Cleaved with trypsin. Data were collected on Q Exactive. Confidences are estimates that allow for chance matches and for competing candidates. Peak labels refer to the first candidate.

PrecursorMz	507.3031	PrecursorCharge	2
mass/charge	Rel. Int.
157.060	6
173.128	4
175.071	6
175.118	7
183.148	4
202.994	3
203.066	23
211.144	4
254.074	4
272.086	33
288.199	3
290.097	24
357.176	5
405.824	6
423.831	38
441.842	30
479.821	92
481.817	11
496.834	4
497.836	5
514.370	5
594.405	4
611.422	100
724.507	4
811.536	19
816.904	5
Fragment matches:
175.118 → y1
288.199 → y2
514.370 → y4
611.422 → y5
724.507 → y6
811.536 → y7
203.066 → b2
290.097 → b3
272.086 → b3-H2O
175.071 → a2
183.148 → internal LP-CO
211.144 → internal LP
Possible identities: {"SDSLPLLLR": 0.99}
PTMs: none
Precursor error: -0.0 ppm
Precursor neutral mass: 1012.592 Da
Stretches of unproven order: S1-D2